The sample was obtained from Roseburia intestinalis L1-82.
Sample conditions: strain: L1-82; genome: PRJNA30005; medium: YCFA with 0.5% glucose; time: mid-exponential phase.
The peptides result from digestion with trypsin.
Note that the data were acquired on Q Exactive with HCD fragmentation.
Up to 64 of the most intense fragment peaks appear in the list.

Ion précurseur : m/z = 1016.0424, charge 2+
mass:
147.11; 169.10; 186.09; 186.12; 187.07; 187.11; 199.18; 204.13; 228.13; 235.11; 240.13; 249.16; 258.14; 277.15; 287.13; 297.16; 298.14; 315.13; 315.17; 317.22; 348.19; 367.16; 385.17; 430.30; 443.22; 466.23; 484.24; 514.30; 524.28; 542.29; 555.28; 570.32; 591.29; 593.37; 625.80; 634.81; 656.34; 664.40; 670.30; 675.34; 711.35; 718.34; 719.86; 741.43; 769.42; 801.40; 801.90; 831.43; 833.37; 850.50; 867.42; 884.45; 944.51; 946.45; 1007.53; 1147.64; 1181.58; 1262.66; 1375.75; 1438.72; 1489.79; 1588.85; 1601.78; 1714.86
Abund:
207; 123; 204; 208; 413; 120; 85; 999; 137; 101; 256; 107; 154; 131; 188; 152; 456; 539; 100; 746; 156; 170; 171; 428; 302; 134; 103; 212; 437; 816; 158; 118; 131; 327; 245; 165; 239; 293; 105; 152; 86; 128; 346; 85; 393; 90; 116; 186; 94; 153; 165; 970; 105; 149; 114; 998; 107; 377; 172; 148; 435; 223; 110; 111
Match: GAGEKVNLDPAESVAYLIGK
Confidence: 0.99
Close rivals: none found
Chemical formula: C90H147N23O30; Bond coverage: 15 of 19; From protein: Electron transfer flavoprotein small subunit (carD, C7G574); Measured neutral mass: 2030.070 Da
Assigned peaks: 204.13 (y2), 1147.64 (y11), 884.45 (b9), 542.29 (b6), 317.22 (y3), 315.13 (b4), 298.14 (int PAE), 524.28 (b6-H2O), 1489.79 (y14), 430.30 (y4), 187.07 (int GE), 769.42 (b8), 1262.66 (y12), 719.86 (b15++), 593.37 (y5), 443.22 (b5), 664.40 (y6), 240.13 (int EK-H2O), 625.80 (b13-H2O++), 656.34 (b7), 1588.85 (y15), 514.30 (a6), 186.12 (y2-H2O), 147.11 (y1), 186.09 (b3), 287.13 (a4), 1375.75 (y13), 385.17 (int PAES), 634.81 (b13++), 867.42 (b9-NH3), 555.28 (int PAESVA), 348.19 (int AYL), 258.14 (int EK), 850.50 (y8), 297.16 (int GEK-H2O), 675.34 (b14-H2O++), 1438.72 (b15), 228.13 (int NL), 277.15 (int YL), 591.29 (b12++), 169.10 (int PA), 187.11 (y2-NH3), 801.90 (b16++ isotope), 1007.53 (precursor-NH3++), 1714.86 (b17), 1601.78 (b16), 1181.58 (b12), 249.16 (int YL-CO), 484.24 (int PAESV), 235.11 (int AY), 315.17 (int GEK), 801.40 (b16++), 711.35 (b15-NH3++), 741.43 (a8)